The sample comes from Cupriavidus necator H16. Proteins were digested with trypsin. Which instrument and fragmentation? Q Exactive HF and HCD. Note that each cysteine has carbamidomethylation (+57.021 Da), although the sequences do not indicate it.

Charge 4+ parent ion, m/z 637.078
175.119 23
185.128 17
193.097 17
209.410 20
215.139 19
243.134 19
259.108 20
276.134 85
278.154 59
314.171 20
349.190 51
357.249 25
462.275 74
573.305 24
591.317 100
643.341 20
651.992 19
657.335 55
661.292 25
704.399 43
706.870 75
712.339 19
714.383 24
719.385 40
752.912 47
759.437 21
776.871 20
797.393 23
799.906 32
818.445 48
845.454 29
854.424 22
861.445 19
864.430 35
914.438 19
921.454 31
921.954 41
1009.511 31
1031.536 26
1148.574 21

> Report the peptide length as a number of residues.
21 residues.

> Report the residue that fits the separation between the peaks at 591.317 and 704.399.
The peaks are 113.082 apart, matching leucine or isoleucine (L/I) with residue mass 113.084.

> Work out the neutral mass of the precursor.
2544.283 Da, from (m/z − 1.00728) × 4.

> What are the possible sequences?
FQKPTVFEQHAVWENLELAMK, confident

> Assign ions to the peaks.
internal LA 185.128, internal LE-CO 215.139, internal LE 243.134, b2-NH3 259.108, b2 276.134, y2 278.154, internal ELA 314.171, y3 349.190, y4 462.275, y5-H2O 573.305, y5 591.317, b11^2 657.335, y6 704.399, b12^2 706.870, b13^2 799.906, y7 818.445, b14^2 864.430, y15-NH3^2 914.438, b15^2 921.454, b15^2+i 921.954

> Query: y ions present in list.
y2, y3, y4, y5, y6 and y7.

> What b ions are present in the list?
b2, b11, b12, b13, b14 and b15.

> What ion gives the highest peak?
Ion: y5. m/z: 591.317. Corresponds to the last 5 residues (ELAMK), charge 1+.

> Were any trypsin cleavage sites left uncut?
The peptide contains none.